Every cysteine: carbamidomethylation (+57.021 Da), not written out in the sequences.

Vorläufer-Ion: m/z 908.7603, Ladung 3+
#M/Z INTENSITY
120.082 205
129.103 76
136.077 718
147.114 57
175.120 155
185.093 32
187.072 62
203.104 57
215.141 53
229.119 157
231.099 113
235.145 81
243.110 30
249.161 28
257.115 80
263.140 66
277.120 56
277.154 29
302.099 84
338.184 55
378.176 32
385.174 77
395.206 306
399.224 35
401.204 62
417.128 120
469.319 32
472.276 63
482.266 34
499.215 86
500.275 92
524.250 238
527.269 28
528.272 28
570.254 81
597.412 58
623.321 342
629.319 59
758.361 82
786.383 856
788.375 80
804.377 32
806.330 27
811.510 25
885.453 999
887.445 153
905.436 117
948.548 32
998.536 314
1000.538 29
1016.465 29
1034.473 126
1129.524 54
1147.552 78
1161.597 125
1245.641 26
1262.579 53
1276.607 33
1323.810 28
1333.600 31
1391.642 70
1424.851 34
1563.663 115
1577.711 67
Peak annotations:
ion	m/z
y1 +R	175.120
y2 +Y	338.184
y3 +G	395.206
y4 +E	524.250
y5 +V	623.321
y6 +Y	786.383
y7 +V	885.453
y8 +I	998.536
y9 +Y	1161.597
y11 +DD	1391.642
y13 +DA	1577.711
b2 +TE	231.099
b4 +LG	401.204
b5 +V	500.275
b6 +E	629.319
b7 +E	758.361
b8 +F	905.436
b9 +E	1034.473
b10 +I	1147.552
b11 +D	1262.579
b14 +ADD	1563.663
y3-NH3	378.176
b5-H2O	482.266
b9-H2O	1016.465
a2	203.104
a5	472.276
internal DA	187.072
internal VE	229.119
internal VY-CO	235.145
internal YI-CO	249.161
internal VY	263.140
internal EF	277.120
internal YI	277.154
internal DAD	302.099
internal ELGV	399.224
internal DADD	417.128
imm F	120.082
imm Y	136.077
Top candidate: TELGVEEFEIDADDYIVYVEGYR
Match confidence: very high, 99%
Chemical formula: C123H178N26O44; Monoisotopic mass: 2723.2490 Da; Error: +3.7 ppm; Explained intensity: 83%; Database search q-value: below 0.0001; Precursor neutral mass: 2723.259 Da

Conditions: Sample origin: Arabidopsis thaliana. Conditions of this sample: strain: Col-0; genotype: wild type; material: seedlings (cotyledons); treatment: lincomycin; time: 6 days after sowing; extract: soluble protein fraction. Digestion protease: trypsin. The spectra were recorded on Q Exactive.